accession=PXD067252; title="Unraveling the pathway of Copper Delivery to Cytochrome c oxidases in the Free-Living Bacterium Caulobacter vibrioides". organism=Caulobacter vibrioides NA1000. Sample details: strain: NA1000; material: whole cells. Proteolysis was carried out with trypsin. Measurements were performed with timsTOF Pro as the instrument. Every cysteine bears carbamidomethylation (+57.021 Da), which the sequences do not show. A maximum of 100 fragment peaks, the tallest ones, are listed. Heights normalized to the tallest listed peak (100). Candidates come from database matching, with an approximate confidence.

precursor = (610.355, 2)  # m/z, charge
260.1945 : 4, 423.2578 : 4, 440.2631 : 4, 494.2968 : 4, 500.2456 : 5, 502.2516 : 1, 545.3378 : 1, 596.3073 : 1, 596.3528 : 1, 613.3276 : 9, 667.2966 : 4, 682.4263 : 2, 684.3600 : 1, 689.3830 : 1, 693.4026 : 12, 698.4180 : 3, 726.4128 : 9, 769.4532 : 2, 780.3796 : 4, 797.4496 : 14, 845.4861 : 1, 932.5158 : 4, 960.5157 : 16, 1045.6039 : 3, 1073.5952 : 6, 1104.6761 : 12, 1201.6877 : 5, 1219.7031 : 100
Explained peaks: 260.19 y2 | 423.26 y3 | 494.30 y4 | 1104.68 y9 | 500.25 b4 | 613.33 b5 | 726.41 b6 | 797.45 b7 | 960.52 b8 | 1073.60 b9 | 596.31 b5-NH3 | 698.42 a6 | 769.45 a7 | 932.52 a8 | 1045.60 a9 | 1219.70 parent
Suggested sequence: DRIDLIAYLK
P(correct): 99%
Molecular formula: C56H94N14O16; Explained intensity: 84%; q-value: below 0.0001; Measured neutral mass: 1218.695 Da
Probable second peptide in the scan: HNGGMGLLLSGVPGVPPAR, 3+, precursor 610.33. Ions: 440.26 y4 | 596.35 y6 | 667.30 b7 | 693.40 y7 | 780.38 b8